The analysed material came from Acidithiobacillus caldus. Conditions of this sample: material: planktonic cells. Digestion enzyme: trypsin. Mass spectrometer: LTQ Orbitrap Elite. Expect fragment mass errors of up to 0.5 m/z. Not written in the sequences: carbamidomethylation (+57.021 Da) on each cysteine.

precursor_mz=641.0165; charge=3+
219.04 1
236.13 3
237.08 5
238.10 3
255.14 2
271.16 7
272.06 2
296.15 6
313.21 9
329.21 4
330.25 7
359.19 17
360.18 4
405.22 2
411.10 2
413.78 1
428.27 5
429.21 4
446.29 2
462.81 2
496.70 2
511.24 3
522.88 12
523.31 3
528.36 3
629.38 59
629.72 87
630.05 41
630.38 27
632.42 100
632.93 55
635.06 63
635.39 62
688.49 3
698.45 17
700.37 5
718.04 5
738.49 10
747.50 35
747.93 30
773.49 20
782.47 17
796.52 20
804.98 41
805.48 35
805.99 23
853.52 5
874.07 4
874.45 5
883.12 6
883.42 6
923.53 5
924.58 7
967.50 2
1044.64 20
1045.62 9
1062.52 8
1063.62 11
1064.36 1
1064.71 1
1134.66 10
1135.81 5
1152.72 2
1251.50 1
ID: RRDTEAPLQRPLESPR (99%)
PTMs: none | Molecular formula: C80H137N29O26 | Error: -0.7 ppm | Intensity explained: 33% | Order taken from the database: T4-E5, A6-R10, P11-E13, S14-R16
Assigned peaks: 632.42 [y11^2+]; 635.06 [precursor-H2O^3+]; 804.98 [y14^2+]; 747.50 [y13^2+]; 359.19 [y3]; 698.45 [y6]; 738.49 [y13-H2O^2+]; 313.21 [b2]; 883.12 [y15^2+]; 296.15 [b2-NH3]; 428.27 [b3]; 360.18 [y3 13C]; 511.24 [b4-H2O]; 255.14 [y2-NH3]